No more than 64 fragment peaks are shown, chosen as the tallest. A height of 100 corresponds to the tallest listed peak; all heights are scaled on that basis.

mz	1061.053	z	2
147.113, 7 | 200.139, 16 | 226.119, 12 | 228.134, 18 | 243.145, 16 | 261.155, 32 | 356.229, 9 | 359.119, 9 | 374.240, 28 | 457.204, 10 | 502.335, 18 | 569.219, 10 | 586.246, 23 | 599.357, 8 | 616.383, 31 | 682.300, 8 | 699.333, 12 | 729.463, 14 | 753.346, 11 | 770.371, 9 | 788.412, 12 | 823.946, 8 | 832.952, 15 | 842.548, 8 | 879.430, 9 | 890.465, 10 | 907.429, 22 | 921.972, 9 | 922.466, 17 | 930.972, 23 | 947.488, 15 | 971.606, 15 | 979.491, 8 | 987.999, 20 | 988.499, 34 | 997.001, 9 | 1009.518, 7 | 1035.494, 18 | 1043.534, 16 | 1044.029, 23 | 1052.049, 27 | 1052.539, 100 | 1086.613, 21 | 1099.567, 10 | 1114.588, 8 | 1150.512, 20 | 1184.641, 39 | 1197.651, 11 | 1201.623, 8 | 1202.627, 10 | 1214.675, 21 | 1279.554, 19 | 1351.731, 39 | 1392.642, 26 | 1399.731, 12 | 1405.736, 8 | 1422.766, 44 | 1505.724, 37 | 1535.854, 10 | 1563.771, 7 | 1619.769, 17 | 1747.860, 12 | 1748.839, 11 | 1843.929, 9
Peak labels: 147.11 = y(1), 261.16 = y(2), 374.24 = y(3), 502.34 = y(4), 616.38 = y(5), 729.46 = y(6), 842.55 = y(7), 1086.61 = y(9), 1214.68 = y(10), 1351.73 = y(11), 1422.77 = y(12), 1535.85 = y(13), 832.95 = y(14)++, 890.47 = y(15)++, 947.49 = y(16)++, 228.13 = b(2), 457.20 = b(4), 586.25 = b(5), 699.33 = b(6), 770.37 = b(7), 907.43 = b(8), 1035.49 = b(9), 1150.51 = b(10), 1279.55 = b(11), 1392.64 = b(12), 1505.72 = b(13), 1619.77 = b(14), 1747.86 = b(15), 930.97 = b(16)++, 988.00 = b(17)++, 243.15 = y(2)-H2O, 356.23 = y(3)-H2O, 599.36 = y(5)-NH3, 1197.65 = y(10)-NH3, 1405.74 = y(12)-NH3, 823.95 = y(14)-H2O++, 569.22 = b(5)-NH3, 682.30 = b(6)-NH3, 753.35 = b(7)-NH3, 1843.93 = b(16)-NH3, 921.97 = b(16)-H2O++, 922.47 = b(16)-NH3++, 979.49 = b(17)-NH3++, 200.14 = a(2), 879.43 = a(8), 1052.05 = parent-H2O++, 1052.54 = parent-NH3++, 359.12 = NDE internal, 988.50 = b(17)++ 13C
ID: NLNDEIAHQDELINKLNK - near certain, 99%
PTMs: none | Monoisotopic mass: 2120.0862 Da | Intensity explained: 82% | Bonds covered: 16 of 17 | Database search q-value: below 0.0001 | Neutral mass: 2120.091 Da | Order not shown by the fragments: N1-L2

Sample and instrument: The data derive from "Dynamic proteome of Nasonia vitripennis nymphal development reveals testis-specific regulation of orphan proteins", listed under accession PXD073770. The sample is from Nasonia vitripennis. Proteolytic enzyme: trypsin. Data acquired on Q Exactive HF.